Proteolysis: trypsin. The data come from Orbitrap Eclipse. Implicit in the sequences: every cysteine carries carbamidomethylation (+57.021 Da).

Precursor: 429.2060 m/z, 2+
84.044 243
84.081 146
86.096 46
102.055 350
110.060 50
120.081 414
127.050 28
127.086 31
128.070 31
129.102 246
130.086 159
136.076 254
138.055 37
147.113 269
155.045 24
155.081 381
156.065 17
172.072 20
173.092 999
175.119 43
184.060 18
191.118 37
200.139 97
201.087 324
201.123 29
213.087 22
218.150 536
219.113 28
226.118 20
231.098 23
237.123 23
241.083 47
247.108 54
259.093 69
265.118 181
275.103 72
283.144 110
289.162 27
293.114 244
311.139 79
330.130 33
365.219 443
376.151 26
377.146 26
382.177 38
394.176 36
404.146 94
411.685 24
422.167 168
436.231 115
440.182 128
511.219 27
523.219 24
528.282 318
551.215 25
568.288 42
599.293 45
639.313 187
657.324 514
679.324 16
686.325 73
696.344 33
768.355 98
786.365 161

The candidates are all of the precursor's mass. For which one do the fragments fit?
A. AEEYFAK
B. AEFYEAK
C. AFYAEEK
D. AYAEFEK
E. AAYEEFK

A. Counting the matched b and y ions gives 8 for A, 6 for B, 4 for C, 2 for D and 2 for E.

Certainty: high
What each peak is:
m/z 173.092: a2
m/z 218.150: y2
m/z 657.324: y5
m/z 365.219: y3
m/z 120.081: immonium F
m/z 102.055: immonium E
m/z 201.087: b2
m/z 528.282: y4
m/z 147.113: y1
m/z 136.076: immonium Y
m/z 129.102: y1-H2O
m/z 293.114: internal-EY
m/z 84.044: immonium E-H2O
m/z 639.313: y5-H2O
m/z 265.118: internal-EY-CO
m/z 786.365: y6
m/z 130.086: y1-NH3
m/z 84.081: immonium K-NH3
m/z 440.182: internal-EYF
m/z 283.144: internal-YF-CO
m/z 768.355: y6-H2O
m/z 200.139: y2-H2O
m/z 311.139: internal-YF
m/z 275.103: internal-EY-H2O
m/z 259.093: internal-EE
m/z 241.083: internal-EE-H2O
m/z 382.177: internal-YFA
m/z 191.118: internal-FA-CO
m/z 330.130: b3
m/z 201.123: y2-NH3
m/z 219.113: internal-FA
m/z 511.219: internal-EYFA
m/z 231.098: internal-EE-CO